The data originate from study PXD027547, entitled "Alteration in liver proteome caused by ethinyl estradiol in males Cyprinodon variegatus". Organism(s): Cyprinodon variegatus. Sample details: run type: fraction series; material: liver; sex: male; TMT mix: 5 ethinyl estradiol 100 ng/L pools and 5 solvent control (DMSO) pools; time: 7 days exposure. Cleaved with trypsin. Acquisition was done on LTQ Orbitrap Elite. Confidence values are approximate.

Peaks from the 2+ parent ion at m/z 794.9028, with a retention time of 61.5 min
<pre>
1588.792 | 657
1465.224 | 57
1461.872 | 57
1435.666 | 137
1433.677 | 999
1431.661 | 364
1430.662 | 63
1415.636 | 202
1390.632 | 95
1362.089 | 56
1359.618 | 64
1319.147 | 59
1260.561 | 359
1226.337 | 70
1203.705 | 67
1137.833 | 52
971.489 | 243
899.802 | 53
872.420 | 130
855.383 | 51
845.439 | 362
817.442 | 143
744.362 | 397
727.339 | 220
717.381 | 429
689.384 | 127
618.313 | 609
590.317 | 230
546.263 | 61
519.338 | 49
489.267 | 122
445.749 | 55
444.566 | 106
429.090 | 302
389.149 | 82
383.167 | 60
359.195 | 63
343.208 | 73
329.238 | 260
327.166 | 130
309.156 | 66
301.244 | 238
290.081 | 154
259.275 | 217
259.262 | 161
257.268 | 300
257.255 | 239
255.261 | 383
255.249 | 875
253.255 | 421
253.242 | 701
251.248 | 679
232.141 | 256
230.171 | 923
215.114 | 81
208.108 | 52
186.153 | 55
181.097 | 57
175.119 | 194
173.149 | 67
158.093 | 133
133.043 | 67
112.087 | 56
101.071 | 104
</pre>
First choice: (tmt)-VC(cam)EVQPTQGEGR - very high
Modifications: a TMT 6/10/11-plex tag on the N-terminus and carbamidomethylation on C2 | Elemental formula: C62[13C]4H110N19[15N]O23S | Monoisotopic mass: 1587.7878 Da | Error: +2.0 ppm | Bond coverage: 8 of 11 | Organism: Cyprinodon variegatus | Order not fixed by the main ion series: P6-T7, Q8-E10
Fragment assignments:
ion	m/z
y1	175.12
y2	232.14
y5	546.26
y7	744.36
y8	872.42
y9	971.49
y11	1260.56
b1	329.24
b2	489.27
b3	618.31
b4	717.38
b5	845.44
y1-NH3	158.09
y2-NH3	215.11
y7-NH3	727.34
a1	301.24
a3	590.32
a4	689.38
a5	817.44
precursor	1588.79
int QPT-H2O	309.16
int QPT	327.17
int C(cam)EV	389.15
Imm-Q	101.07
Imm-R-NH3	112.09
Imm-C(cam)	133.04
cleaved tag	230.17